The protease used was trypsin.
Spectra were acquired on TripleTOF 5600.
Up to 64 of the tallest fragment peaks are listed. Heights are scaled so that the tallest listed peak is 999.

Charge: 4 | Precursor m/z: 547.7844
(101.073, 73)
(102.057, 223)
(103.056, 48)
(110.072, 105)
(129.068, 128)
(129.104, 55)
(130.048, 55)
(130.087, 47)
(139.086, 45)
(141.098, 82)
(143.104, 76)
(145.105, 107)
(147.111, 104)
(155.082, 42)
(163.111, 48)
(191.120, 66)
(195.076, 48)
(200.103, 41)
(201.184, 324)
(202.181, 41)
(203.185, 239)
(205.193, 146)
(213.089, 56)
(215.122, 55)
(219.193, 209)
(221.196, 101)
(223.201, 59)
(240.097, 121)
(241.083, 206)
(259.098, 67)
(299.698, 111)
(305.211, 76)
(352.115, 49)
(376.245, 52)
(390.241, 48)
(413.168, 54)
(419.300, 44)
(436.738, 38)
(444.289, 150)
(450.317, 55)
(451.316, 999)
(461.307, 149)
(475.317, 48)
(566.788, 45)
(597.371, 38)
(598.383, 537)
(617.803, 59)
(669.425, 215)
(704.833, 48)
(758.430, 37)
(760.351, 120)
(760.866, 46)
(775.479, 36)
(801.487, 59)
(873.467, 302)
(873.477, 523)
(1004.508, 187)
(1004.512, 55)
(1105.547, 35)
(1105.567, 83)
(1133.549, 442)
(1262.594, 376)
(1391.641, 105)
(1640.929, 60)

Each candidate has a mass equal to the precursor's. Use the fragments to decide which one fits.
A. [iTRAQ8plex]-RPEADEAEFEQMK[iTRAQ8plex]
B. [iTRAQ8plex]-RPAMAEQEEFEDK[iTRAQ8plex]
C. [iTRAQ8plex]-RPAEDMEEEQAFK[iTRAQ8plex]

Candidate C, [iTRAQ8plex]-RPAEDMEEEQAFK[iTRAQ8plex].

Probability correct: 0.99
Peak assignments:
- 451.316: y1
- 598.383: y2
- 873.477: b5
- 1133.549: b7
- 1262.594: b8
- 669.425: y3
- 461.307: b1
- 760.351: b10^2
- 299.698: y2^2
- 1391.641: b9
- 305.211: whole tag
- 1004.512: b6
- 413.168: int(PAED)
- 200.103: int(QA)